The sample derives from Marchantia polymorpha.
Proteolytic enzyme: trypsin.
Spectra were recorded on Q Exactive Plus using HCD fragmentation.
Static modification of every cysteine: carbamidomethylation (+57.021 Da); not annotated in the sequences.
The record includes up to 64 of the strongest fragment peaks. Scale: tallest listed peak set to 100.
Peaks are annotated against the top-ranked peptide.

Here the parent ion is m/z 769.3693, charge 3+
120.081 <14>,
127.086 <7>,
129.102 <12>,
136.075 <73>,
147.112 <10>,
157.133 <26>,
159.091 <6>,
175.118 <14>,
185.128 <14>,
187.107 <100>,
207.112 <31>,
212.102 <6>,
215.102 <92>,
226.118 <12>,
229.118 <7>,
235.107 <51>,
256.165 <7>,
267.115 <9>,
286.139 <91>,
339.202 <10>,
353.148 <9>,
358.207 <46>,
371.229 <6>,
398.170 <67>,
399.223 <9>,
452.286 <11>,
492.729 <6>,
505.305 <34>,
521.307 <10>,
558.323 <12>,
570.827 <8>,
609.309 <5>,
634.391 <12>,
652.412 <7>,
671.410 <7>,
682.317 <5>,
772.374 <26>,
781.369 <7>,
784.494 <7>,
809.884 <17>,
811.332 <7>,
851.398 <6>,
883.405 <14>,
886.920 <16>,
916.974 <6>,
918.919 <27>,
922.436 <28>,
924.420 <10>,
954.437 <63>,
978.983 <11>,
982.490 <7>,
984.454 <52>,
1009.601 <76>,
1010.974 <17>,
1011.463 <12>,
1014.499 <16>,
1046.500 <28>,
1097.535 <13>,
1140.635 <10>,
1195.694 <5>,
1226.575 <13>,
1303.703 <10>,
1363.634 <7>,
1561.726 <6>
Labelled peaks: 187.107 = a2, 215.102 = b2, 286.139 = b3, 136.075 = immonium Y, 954.437 = y16(2+), 984.454 = y7, 1046.500 = y18(2+), 922.436 = y16-CH4SO(2+), 918.919 = y15(2+), 772.374 = y5, 157.133 = AI-CO internal, 1010.974 = y17(2+), 809.884 = y13(2+), 1014.499 = y18-CH4SO(2+), 886.920 = y15-CH4SO(2+), 883.405 = y14(2+), 120.081 = immonium F, 175.118 = y1, 185.128 = AI internal, 1097.535 = y8, 1226.575 = y9, 978.983 = y17-CH4SO(2+), 399.223 = b4, 1363.634 = y10, 781.369 = y12(2+), 256.165 = AIA internal, 371.229 = a4, 851.398 = y14-CH4SO(2+), 1561.726 = y12, 159.091 = immonium W, 492.729 = y7(2+), 609.309 = y4, 682.317 = y10(2+)
Candidate: DVAIAAM(ox)GPTHELPDYTWFR
Estimated confidence: 99%
Mods: oxidation on M7; Theoretical neutral mass: 2305.0838 Da; Precursor mass error: +1.0 ppm; Matched intensity: 61%; Source protein: mitochondrial processing peptidase (AXG93_3873s1270, A0A176VI01); Residues: 465-484; Taxon: Marchantia polymorpha; Neutral mass: 2305.086 Da; Residues the ladder does not order: D1-V2, P9-T10, P14-D15, T17-F19